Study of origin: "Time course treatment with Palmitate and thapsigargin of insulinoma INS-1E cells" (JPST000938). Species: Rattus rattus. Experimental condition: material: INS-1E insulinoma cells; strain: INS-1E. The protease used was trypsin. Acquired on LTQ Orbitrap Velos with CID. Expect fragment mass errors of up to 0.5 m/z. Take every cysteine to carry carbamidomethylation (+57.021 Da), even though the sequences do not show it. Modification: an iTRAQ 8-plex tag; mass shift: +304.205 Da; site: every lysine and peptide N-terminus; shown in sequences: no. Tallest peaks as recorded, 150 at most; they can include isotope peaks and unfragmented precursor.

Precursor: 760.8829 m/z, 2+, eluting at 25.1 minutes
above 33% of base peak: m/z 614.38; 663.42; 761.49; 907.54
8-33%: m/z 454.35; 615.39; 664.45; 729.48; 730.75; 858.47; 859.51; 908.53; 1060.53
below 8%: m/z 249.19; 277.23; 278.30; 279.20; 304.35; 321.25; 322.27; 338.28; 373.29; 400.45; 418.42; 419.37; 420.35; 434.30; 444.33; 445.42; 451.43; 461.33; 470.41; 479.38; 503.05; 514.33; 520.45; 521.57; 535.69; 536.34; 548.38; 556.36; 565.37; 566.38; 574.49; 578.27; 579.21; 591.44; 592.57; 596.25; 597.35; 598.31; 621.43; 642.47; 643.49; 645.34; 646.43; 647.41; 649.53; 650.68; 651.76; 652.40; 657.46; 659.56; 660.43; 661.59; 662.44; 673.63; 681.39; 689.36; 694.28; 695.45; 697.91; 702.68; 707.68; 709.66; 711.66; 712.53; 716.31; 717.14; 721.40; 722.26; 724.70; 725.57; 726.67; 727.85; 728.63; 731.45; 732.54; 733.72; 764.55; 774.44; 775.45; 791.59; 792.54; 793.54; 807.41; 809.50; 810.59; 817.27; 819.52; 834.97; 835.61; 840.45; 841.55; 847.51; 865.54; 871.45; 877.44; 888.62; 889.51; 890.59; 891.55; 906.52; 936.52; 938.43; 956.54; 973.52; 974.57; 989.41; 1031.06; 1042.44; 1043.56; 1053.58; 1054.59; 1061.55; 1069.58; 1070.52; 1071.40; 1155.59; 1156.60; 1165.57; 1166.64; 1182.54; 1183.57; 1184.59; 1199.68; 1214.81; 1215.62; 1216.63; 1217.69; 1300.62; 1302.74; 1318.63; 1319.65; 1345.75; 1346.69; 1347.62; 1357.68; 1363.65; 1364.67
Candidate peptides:
* RSDEDYLYR	0.99
Modifications: only the fixed ones | Share of listed intensity explained: 61% | Bond coverage: 8 of 8 | Observed mass: 1519.751 Da | Order not shown by the fragments: none
Annotated peaks: 451.43 y3 | 614.38 y4 | 729.48 y5 | 858.47 y6 | 973.52 y7 | 1060.53 y8 | 461.33 b1 | 663.42 b3 | 792.54 b4 | 907.54 b5 | 454.35 b5^2 | 1070.52 b6 | 1183.57 b7 | 1346.69 b8 | 321.25 y2-NH3 | 434.30 y3-NH3 | 597.35 y4-NH3 | 840.45 y6-H2O | 645.34 b3-H2O | 646.43 b3-NH3 | 889.51 b5-H2O | 598.31 y4-NH3 13C | 615.39 y4 13C | 647.41 b3-NH3 13C | 664.45 b3 13C | 793.54 b4 13C | 841.55 y6-H2O 13C | 859.51 y6 13C | 908.53 b5 13C | 974.57 y7 13C | 1061.55 y8 13C | 1071.40 b6 13C | 1184.59 b7 13C | 1347.62 b8 13C